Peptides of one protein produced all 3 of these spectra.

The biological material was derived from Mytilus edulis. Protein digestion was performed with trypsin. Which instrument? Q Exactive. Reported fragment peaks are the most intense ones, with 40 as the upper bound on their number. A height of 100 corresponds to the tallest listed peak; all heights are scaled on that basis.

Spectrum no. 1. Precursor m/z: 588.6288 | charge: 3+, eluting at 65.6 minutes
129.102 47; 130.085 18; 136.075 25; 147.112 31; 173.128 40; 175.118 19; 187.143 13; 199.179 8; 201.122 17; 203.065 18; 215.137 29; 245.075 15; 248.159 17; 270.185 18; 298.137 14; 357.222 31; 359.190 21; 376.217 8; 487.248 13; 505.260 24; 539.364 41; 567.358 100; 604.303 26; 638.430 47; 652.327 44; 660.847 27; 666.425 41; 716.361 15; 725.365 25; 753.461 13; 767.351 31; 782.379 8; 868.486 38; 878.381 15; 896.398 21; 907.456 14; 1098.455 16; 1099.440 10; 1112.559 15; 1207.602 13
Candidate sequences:
  TVRPLVSDEDFEQTK (confidence 99%)
Identified fragments:
129.102 47 [y1-H2O]; 130.085 18 [y1-NH3]; 136.075 25 [none]; 147.112 31 [y1]; 173.128 40 [a2]; 175.118 19 [none]; 187.143 13 [none]; 199.179 8 [none]; 201.122 17 [b2]; 203.065 18 [int. SD]; 215.137 29 [none]; 245.075 15 [int. DE]; 248.159 17 [y2]; 270.185 18 [none]; 298.137 14 [none]; 357.222 31 [b3]; 359.190 21 [y3-NH3]; 376.217 8 [y3]; 487.248 13 [y4-H2O]; 505.260 24 [y4]; 539.364 41 [a5]; 567.358 100 [b5]; 604.303 26 [none]; 638.430 47 [a6]; 652.327 44 [y5]; 660.847 27 [none]; 666.425 41 [b6]; 716.361 15 [none]; 725.365 25 [none]; 753.461 13 [b7]; 767.351 31 [y6]; 782.379 8 [y13++]; 868.486 38 [b8]; 878.381 15 [y7-H2O]; 896.398 21 [y7]; 907.456 14 [none]; 1098.455 16 [y9]; 1099.440 10 [none]; 1112.559 15 [b10]; 1207.602 13 [none]

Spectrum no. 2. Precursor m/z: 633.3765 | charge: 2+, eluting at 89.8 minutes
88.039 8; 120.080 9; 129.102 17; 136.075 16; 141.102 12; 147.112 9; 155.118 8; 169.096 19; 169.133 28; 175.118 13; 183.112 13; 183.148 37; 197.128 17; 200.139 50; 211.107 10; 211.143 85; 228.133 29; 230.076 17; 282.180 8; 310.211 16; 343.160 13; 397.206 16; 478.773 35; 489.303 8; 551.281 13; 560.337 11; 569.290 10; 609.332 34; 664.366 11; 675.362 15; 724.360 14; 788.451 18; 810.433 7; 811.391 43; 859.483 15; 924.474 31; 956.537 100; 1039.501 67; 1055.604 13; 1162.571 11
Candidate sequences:
  LPVPALDATLQK (confidence 99%)
Identified fragments:
88.039 8 [imm. D]; 120.080 9 [none]; 129.102 17 [y1-H2O]; 136.075 16 [none]; 141.102 12 [none]; 147.112 9 [y1]; 155.118 8 [none]; 169.096 19 [none]; 169.133 28 [none]; 175.118 13 [none]; 183.112 13 [none]; 183.148 37 [a2]; 197.128 17 [none]; 200.139 50 [none]; 211.107 10 [none]; 211.143 85 [b2]; 228.133 29 [none]; 230.076 17 [none]; 282.180 8 [int. PAL]; 310.211 16 [b3]; 343.160 13 [none]; 397.206 16 [int. PALD]; 478.773 35 [y9++]; 489.303 8 [y4]; 551.281 13 [none]; 560.337 11 [y5]; 569.290 10 [int. PALDAT]; 609.332 34 [none]; 664.366 11 [none]; 675.362 15 [y6]; 724.360 14 [none]; 788.451 18 [y7]; 810.433 7 [none]; 811.391 43 [none]; 859.483 15 [y8]; 924.474 31 [none]; 956.537 100 [y9]; 1039.501 67 [none]; 1055.604 13 [y10]; 1162.571 11 [none]

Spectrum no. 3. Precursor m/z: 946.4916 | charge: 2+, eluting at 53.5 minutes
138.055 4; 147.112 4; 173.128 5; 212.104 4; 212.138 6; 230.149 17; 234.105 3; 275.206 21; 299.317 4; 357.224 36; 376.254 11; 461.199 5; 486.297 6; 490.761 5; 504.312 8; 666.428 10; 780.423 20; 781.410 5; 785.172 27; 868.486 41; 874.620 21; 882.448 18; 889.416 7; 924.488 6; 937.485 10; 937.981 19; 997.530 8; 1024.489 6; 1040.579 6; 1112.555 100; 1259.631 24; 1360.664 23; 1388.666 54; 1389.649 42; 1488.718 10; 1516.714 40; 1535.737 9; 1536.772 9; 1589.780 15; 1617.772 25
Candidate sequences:
  TVRPLVSDEDFEQTKK (confidence 99%)
Identified fragments:
138.055 4 [none]; 147.112 4 [y1]; 173.128 5 [a2]; 212.104 4 [none]; 212.138 6 [int. TK-H2O]; 230.149 17 [int. TK]; 234.105 3 [none]; 275.206 21 [y2]; 299.317 4 [none]; 357.224 36 [b3]; 376.254 11 [y3]; 461.199 5 [none]; 486.297 6 [y4-H2O]; 490.761 5 [none]; 504.312 8 [y4]; 666.428 10 [b6]; 780.423 20 [y6]; 781.410 5 [none]; 785.172 27 [none]; 868.486 41 [b8]; 874.620 21 [none]; 882.448 18 [none]; 889.416 7 [none]; 924.488 6 [none]; 937.485 10 [parent-H2O++]; 937.981 19 [parent-NH3++]; 997.530 8 [b9]; 1024.489 6 [y8]; 1040.579 6 [none]; 1112.555 100 [b10]; 1259.631 24 [b11]; 1360.664 23 [a12]; 1388.666 54 [b12]; 1389.649 42 [none]; 1488.718 10 [none]; 1516.714 40 [b13]; 1535.737 9 [none]; 1536.772 9 [none]; 1589.780 15 [a14]; 1617.772 25 [b14]

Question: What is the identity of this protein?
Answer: NADH dehydrogenase [ubiquinone] iron-sulfur protein 4, mitochondrial (MEDL_4373, A0A8S3Q3B8).

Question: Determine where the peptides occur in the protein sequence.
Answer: LPVPALDATLQK (39-50), TVRPLVSDEDFEQTK (54-68), TVRPLVSDEDFEQTKK (54-69).

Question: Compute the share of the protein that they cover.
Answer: Together they cover 28 out of 198 residues (14%).